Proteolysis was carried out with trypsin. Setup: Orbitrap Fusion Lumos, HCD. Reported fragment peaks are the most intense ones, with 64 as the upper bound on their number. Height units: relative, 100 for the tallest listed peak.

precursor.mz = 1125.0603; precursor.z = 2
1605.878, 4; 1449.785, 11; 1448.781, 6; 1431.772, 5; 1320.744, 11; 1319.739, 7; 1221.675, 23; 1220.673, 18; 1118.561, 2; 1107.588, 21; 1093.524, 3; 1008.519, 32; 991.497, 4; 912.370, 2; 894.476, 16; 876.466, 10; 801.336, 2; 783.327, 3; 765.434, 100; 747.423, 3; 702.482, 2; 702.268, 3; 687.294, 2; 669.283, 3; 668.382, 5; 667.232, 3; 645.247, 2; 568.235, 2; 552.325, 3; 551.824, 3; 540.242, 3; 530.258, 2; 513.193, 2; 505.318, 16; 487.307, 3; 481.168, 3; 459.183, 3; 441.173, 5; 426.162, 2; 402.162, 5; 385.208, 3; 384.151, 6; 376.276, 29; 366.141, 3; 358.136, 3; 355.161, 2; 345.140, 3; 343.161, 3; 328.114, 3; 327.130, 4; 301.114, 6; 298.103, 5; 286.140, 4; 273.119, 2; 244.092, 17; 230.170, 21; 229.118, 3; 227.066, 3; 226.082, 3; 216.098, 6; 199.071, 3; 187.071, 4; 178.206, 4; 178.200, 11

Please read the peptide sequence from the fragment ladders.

Precursor: m/z 1125.0603; charge: 2+; neutral mass: 2248.106 Da.

We read the y series from the C-terminus, starting from water plus a proton (19.018):
y1 376.276: +357.258 = K(+229.16)
y2 505.318: +129.042 = E
y3 668.382: +163.064 = Y
y4 765.434: +97.052 = P
y5 894.476: +129.042 = E
y6 1008.519: +114.043 = N
y7 1107.588: +99.069 = V
y8 1220.673: +113.085 = L/I
y9 1319.739: +99.066 = V
y10 1448.781: +129.042 = E
Between the last y ion and the whole peptide (MH+): 800.33 = an unassigned stretch

b ladder from the N-terminus, baseline proton = 1.007:
b2 244.092: +243.085 = a gap consistent with D + Q, or E + N, or G + W
b3 345.140: +101.048 = T
b4 402.162: +57.022 = G
b5 459.183: +57.021 = G
b 645.247: +186.064 = a gap consistent with W, or A + D, or E + G
b 702.268: +57.021 = G
b 801.336: +99.068 = V

Partial sequence: {243.085}TGG{186.064}GVEVLVNEPYEK(+229.16). Mass does not tell L from I, so L stands for either.

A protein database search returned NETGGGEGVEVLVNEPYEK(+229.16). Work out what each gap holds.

NE weighs 243.086, for the gap of 243.085.
GE weighs 186.064, for the gap of 186.064.
Whole peptide: calculated 2248.106 Da, measured 2248.106.

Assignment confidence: firm, 99%
Interpreted peaks: [(765.434, "y4"), (1008.519, "y6"), (376.276, "y1"), (1221.675, "y8 iso1"), (1107.588, "y7"), (230.170, "cleaved tag"), (1220.673, "y8"), (244.092, "b2"), (505.318, "y2"), (894.476, "y5"), (876.466, "y5-H2O"), (1319.739, "y9"), (1448.781, "y10"), (216.098, "a2"), (301.114, "internal-GGGE"), (384.151, "b4-H2O"), (668.382, "y3"), (402.162, "b4"), (441.173, "b5-H2O"), (286.140, "internal-EGV"), (187.071, "internal-GE"), (991.497, "y6-NH3"), (327.130, "b3-H2O"), (226.082, "b2-H2O"), (459.183, "b5"), (345.140, "b3"), (227.066, "b2-NH3"), (229.118, "internal-VE"), (783.327, "b9-H2O"), (343.161, "internal-VNE"), (328.114, "b3-NH3"), (702.268, "b8"), (385.208, "internal-GVEV"), (747.423, "y4-H2O"), (487.307, "y2-H2O"), (273.119, "internal-TGGG"), (912.370, "b10-H2O"), (801.336, "b9"), (645.247, "b7")]